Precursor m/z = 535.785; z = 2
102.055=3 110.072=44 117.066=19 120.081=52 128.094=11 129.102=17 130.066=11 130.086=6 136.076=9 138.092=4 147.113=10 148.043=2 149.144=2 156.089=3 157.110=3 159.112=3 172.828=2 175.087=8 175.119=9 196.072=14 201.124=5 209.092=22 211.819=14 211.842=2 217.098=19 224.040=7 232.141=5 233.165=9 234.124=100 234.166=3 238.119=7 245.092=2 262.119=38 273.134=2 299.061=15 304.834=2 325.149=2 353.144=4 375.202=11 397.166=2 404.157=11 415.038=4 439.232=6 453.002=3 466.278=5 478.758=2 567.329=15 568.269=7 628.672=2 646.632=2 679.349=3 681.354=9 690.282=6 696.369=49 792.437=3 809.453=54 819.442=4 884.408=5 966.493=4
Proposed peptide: NFIETYRK
Match confidence: 0.99
Mods: none
Calculated mass: 1069.5556 Da
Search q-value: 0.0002
Species: Bacillus subtilis
Order taken from the database: N1-F2, Y6-R7
Annotated peaks:
- y1, 147.113
- y3, 466.278
- y4, 567.329
- y5, 696.369
- y6, 809.453
- b2, 262.119
- b3, 375.202
- y1-H2O, 129.102
- y1-NH3, 130.086
- y5-NH3, 679.349
- b2-NH3, 245.092
- a2, 234.124
- Imm-E, 102.055
- Imm-F, 120.081
- Imm-Y, 136.076

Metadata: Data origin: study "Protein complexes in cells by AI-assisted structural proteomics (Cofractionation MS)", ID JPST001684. Sampled organism(s): Bacillus subtilis subsp. subtilis str. 168. Sample conditions: strain: 168. The sample was digested using trypsin. The mass spectrometer was Q Exactive.